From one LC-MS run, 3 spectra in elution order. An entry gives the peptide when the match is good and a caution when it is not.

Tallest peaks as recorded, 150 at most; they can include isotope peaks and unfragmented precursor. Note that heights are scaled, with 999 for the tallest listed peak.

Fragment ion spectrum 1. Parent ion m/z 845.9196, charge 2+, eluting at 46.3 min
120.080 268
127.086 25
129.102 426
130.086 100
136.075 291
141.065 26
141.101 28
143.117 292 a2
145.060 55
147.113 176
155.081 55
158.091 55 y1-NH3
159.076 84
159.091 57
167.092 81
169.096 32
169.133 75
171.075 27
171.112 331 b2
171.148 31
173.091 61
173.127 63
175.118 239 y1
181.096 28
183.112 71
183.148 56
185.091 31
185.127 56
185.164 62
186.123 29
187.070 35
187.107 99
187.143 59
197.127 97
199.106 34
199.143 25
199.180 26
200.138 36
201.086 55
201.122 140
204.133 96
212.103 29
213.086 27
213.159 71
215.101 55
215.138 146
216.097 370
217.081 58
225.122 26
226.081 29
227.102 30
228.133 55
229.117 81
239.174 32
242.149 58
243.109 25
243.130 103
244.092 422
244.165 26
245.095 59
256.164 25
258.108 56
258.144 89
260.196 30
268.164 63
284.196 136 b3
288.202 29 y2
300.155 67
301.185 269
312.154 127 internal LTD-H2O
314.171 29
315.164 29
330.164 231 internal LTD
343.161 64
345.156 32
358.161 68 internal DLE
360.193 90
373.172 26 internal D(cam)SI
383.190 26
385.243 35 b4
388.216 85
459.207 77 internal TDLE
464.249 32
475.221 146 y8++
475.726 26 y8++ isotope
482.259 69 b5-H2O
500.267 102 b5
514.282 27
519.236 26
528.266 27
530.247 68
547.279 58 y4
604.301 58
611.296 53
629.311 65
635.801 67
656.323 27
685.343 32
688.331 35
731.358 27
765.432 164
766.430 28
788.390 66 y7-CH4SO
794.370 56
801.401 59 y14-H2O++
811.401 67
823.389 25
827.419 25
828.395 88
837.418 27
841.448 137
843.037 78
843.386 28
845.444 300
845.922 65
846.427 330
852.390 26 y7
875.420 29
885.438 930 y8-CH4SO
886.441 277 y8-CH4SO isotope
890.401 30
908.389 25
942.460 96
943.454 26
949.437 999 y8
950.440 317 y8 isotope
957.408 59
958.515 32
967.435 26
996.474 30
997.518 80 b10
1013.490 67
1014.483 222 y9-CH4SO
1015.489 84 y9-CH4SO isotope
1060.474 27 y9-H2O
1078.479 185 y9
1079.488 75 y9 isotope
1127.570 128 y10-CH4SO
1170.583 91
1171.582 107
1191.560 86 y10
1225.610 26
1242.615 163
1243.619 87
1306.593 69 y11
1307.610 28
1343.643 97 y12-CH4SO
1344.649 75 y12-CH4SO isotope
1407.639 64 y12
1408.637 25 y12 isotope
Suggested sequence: AVLTDLEPGTM(ox)D(cam)SIR
Match confidence: tentative, 55%
Competing matches: AVLTDLEP(ox)GTMD(cam)SIR [speculative, 15%]; something unlisted [speculative, 30%]

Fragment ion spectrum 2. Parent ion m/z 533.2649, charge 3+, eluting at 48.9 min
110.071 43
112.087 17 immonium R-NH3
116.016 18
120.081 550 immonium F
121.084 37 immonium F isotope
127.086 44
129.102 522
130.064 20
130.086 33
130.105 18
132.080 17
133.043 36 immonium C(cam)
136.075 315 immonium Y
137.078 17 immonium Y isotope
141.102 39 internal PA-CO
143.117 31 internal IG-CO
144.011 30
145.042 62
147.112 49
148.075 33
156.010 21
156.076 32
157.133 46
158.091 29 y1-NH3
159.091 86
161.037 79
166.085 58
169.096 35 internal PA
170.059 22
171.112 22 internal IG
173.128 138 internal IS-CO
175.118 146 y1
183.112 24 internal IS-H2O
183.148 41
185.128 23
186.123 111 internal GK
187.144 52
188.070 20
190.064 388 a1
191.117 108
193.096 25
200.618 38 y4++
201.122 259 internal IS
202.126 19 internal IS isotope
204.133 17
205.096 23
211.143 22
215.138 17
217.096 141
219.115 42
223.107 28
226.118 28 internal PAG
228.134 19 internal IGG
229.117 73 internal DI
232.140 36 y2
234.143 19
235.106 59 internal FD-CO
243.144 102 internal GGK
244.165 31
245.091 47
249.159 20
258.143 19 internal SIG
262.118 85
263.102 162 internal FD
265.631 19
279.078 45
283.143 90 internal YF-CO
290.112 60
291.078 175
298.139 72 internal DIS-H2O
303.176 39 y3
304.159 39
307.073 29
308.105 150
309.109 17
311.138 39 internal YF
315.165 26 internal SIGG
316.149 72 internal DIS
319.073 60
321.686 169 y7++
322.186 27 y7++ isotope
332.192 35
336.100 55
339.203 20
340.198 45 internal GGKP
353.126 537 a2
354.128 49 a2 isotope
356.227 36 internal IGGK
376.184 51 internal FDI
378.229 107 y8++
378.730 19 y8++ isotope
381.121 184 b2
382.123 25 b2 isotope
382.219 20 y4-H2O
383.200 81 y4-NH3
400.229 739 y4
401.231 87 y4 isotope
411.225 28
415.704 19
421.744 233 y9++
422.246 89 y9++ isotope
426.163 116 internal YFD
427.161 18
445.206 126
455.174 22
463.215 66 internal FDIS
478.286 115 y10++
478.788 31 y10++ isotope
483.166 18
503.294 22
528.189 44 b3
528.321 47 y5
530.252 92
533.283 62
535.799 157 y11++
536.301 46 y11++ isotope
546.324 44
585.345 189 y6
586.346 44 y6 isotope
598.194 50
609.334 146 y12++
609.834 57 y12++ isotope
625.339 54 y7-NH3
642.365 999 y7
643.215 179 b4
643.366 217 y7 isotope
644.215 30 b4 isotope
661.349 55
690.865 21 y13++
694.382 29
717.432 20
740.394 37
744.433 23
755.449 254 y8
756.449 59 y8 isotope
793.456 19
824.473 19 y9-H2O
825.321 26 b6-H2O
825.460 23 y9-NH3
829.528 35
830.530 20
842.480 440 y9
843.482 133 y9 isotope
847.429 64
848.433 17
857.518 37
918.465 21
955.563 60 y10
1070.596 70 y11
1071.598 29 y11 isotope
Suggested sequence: (cam)-C(cam)YFDISIGGKPAGR
Match confidence: tentative, 60%
Competing matches: something unlisted [tentative, 40%]

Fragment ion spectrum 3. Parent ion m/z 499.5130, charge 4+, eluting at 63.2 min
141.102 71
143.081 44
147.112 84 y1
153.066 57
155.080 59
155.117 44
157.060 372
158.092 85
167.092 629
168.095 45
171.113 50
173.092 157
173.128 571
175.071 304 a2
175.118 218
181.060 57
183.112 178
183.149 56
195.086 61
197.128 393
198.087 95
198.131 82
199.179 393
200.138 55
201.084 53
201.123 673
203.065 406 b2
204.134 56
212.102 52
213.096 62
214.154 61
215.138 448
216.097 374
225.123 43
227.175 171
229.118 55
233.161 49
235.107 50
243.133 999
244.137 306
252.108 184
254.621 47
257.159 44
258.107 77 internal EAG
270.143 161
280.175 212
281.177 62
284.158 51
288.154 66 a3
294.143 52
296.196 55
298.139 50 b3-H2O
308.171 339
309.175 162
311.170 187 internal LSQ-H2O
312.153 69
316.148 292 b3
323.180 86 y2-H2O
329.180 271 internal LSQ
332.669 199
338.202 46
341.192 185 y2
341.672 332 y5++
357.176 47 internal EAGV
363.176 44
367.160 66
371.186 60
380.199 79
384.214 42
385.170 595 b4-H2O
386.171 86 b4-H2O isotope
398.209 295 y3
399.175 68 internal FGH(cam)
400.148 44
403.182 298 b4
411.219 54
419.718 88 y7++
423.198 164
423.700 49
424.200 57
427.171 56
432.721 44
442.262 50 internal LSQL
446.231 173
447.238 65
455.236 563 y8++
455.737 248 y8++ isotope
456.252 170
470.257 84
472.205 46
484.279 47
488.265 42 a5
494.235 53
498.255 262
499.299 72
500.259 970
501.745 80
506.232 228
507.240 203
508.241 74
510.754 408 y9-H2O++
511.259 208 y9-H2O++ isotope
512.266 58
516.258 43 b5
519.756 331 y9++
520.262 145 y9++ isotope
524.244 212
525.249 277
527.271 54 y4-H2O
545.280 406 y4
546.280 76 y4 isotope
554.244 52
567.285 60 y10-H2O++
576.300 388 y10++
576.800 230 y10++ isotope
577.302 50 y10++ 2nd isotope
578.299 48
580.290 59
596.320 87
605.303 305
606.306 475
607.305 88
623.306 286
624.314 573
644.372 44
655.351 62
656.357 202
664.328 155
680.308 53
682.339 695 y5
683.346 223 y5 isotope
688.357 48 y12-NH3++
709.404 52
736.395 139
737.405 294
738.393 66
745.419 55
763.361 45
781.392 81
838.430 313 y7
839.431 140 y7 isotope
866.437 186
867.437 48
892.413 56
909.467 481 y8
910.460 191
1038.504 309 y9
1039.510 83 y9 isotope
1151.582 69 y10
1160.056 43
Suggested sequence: SDISLSQLLEAGVHFGH(cam)K
Match confidence: fair, 75%
Competing matches: something unlisted [speculative, 25%]

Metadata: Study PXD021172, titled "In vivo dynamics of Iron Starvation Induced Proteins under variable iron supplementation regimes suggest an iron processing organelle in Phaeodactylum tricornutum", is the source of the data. Organism(s): Phaeodactylum tricornutum. The proteins underwent trypsin digestion. Spectrometer: Q Exactive Plus.